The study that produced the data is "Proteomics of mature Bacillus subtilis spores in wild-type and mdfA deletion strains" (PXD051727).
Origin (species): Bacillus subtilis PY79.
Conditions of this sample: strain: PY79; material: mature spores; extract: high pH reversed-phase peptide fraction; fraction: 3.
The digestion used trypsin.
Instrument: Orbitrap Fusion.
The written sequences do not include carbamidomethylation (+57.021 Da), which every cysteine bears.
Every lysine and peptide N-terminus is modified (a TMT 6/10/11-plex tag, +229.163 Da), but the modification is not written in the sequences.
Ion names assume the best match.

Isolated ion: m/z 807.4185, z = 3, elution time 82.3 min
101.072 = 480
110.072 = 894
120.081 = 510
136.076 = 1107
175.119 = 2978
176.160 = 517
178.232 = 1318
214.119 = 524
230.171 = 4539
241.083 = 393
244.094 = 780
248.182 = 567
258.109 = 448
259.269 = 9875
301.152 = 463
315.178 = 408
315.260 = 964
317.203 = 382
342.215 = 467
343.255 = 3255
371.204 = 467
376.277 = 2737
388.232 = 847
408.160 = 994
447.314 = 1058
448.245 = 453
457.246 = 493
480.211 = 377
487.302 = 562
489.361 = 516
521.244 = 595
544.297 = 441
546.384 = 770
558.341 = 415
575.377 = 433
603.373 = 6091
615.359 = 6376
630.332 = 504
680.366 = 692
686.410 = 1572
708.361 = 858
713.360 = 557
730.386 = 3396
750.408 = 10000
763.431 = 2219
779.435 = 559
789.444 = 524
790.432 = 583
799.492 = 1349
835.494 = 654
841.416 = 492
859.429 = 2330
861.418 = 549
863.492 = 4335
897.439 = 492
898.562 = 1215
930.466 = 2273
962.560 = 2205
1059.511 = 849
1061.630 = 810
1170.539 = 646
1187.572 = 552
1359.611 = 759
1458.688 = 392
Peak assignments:
* 175.119 = y1
* 388.232 = y3
* 487.302 = y4
* 558.341 = y5
* 615.359 = y6
* 730.386 = y7
* 859.429 = y8
* 930.466 = y9
* 1059.511 = y10
* 1187.572 = y11
* 1359.611 = y13
* 1458.688 = y14
* 343.255 = b1
* 603.373 = b3
* 750.408 = b4
* 863.492 = b5
* 962.560 = b6
* 1061.630 = b7
* 371.204 = y3-17
* 713.360 = y7-17
* 841.416 = y8-18
* 1170.539 = y11-17
* 686.410 = b4-64
* 799.492 = b5-64
* 898.562 = b6-64
* 315.260 = a1
* 575.377 = a3
* 835.494 = a5
* 214.119 = int. VN
* 244.094 = int. DQ
* 258.109 = int. QE
* 408.160 = int. PYM[+15.9949]
* 521.244 = int. PYM[+15.9949]L
* 101.072 = imm. Q
* 136.076 = imm. Y
* 230.171 = whole tag
Hits: {"IPYM[+15.9949]LVVGDQEAEN[+0.9840]GAVNVR": "99%"}
Mods: oxidation on M4 and deamidation on N14 | Formula: C102[13C]4H171N26[15N]O35S | Theoretical neutral mass: 2419.2256 Da | Precursor mass error: +3.3 ppm | Share of listed intensity explained: 69% | Backbone bonds with an ion: 16 of 19 | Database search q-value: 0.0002 | From protein: Threonine--tRNA ligase 1 (thrS, P18255) | Location: 599-618 | Organism: Bacillus subtilis | Residues the ladder does not order: P2-Y3, G8-D9, N18-V19